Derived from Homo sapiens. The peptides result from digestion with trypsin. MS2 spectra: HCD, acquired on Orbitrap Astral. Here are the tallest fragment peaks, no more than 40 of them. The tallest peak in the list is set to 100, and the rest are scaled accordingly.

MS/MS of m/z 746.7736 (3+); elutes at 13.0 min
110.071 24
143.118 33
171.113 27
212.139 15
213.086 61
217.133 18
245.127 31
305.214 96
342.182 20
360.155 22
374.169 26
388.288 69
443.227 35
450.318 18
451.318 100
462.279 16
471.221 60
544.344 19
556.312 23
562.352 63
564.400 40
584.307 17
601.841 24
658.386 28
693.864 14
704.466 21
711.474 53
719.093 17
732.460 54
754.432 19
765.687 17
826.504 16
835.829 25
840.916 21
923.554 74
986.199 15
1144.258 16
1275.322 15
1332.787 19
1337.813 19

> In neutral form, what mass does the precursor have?
M = (m/z − 1.00728) × 3 = 2237.299 Da.

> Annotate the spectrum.
a2 (143.118), b2 (171.113), whole tag (305.214), int. PPF (342.182), int. PDF (360.155), int. PFE (374.169), y1 (451.318), y5 2+ (462.279), int. PPFE (471.221), y2 (564.400), int. PPFEL (584.307), b8 2+ (601.841), b9 2+ (658.386), a4 (704.466), y3 (711.474), b4 (732.460), y4 (826.504), y5 (923.554)

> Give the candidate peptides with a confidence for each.
1) GIEK[+304.2071]PPFELPDFIK[+304.2071] 0.99

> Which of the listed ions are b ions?
b2, b4, b8 and b9.

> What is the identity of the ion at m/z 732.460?
The signal at m/z 732.460 is annotated b4: the first 4 residues (GIEK), charge 1+.

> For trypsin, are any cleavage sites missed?
Missed cleavages: none.

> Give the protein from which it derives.
Splicing factor 3B subunit 2 (SF3B2, Q13435), residues 516 to 529.